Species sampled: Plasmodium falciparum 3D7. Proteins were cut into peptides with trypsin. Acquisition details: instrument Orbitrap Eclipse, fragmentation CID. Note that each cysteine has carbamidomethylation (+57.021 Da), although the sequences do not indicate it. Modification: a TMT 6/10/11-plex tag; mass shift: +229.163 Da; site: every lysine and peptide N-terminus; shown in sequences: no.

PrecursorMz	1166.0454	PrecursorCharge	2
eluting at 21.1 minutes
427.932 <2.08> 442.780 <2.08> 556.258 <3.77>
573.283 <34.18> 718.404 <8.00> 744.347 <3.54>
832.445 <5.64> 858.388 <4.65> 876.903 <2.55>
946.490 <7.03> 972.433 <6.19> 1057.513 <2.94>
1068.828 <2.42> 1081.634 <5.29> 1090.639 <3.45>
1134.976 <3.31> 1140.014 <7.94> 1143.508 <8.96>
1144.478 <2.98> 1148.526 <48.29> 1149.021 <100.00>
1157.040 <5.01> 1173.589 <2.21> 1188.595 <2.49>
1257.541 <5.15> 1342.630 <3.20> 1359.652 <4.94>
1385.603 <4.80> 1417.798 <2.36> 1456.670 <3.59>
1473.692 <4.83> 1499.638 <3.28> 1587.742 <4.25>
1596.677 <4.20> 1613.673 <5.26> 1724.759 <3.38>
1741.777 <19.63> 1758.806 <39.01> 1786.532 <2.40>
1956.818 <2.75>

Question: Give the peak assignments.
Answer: 556.26 = b3-17 | 573.28 = b3 | 718.40 = y5 | 744.35 = b5 | 832.45 = y6 | 858.39 = b6 | 946.49 = y7 | 972.43 = b7 | 1057.51 = y8-17 | 1143.51 = b9 | 1157.04 = precursor-18^2 | 1188.60 = y9 | 1257.54 = b10 | 1342.63 = y11-17 | 1359.65 = y11 | 1385.60 = b11 | 1456.67 = y12-17 | 1473.69 = y12 | 1499.64 = b12 | 1587.74 = y13 | 1596.68 = b13-17 | 1613.67 = b13 | 1741.78 = y15-17 | 1758.81 = y15

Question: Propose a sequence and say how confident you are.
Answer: NNDGNNNGNNQNNGGNNK
Match probability: 99%
Runners-up: n/a

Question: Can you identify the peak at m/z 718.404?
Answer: The peak at m/z 718.404 is y5: the last 5 residues (GGNNK), charge 1+.

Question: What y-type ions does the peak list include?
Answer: y5, y6, y7, y9, y11, y12, y13 and y15.

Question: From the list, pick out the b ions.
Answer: b3, b5, b6, b7, b9, b10, b11, b12 and b13.